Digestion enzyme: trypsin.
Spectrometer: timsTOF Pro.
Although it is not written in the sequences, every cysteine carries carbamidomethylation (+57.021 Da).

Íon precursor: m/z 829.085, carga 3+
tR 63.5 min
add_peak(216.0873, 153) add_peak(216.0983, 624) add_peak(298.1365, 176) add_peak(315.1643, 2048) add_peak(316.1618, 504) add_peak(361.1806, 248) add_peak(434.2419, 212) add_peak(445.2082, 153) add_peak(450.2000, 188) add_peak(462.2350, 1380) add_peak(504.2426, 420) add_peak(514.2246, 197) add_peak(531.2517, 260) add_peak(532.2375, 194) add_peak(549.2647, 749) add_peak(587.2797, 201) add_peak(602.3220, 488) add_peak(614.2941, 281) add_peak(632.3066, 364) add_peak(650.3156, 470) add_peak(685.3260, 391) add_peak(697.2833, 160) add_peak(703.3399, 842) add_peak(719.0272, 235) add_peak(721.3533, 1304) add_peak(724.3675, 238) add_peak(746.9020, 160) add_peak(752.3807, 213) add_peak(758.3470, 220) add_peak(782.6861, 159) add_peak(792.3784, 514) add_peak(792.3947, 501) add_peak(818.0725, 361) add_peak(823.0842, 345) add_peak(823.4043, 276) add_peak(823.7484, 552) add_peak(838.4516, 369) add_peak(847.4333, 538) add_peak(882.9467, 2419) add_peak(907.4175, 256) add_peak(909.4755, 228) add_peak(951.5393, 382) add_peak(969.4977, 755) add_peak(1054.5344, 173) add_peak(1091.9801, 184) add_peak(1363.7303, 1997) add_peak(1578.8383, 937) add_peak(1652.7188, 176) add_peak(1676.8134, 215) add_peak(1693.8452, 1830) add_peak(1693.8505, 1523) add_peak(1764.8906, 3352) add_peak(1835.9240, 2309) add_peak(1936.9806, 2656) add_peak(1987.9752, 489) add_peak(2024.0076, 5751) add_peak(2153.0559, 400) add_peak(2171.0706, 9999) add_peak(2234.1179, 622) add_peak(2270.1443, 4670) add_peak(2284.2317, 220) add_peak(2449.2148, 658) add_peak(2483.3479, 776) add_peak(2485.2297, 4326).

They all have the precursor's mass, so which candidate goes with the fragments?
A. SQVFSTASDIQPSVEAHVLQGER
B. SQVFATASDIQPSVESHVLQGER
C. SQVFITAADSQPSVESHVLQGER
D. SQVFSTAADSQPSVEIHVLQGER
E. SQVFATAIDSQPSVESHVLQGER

Pick D, SQVFSTAADSQPSVEIHVLQGER.

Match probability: 99%
Assigned peaks: [(216.0983, "b2"), (298.1365, "b3-NH3"), (315.1643, "b3"), (361.1806, "y3"), (434.2419, "a4"), (445.2082, "b4-NH3"), (462.2350, "b4"), (531.2517, "b5-H2O"), (532.2375, "b5-NH3"), (549.2647, "b5"), (602.3220, "y5"), (632.3066, "b6-H2O"), (650.3156, "b6"), (703.3399, "b7-H2O"), (721.3533, "b7"), (724.3675, "y20+++"), (792.3947, "b8"), (823.0842, "precursor-H2O+++"), (823.4043, "precursor-NH3+++"), (838.4516, "y7"), (847.4333, "y15++"), (882.9467, "y16++"), (907.4175, "b9"), (951.5393, "y8"), (1054.5344, "b20-NH3++"), (1363.7303, "y12"), (1578.8383, "y14"), (1676.8134, "y15-NH3"), (1693.8505, "y15"), (1764.8906, "y16"), (1835.9240, "y17"), (1936.9806, "y18"), (2024.0076, "y19"), (2153.0559, "y20-H2O"), (2171.0706, "y20"), (2270.1443, "y21"), (2485.2297, "precursor")]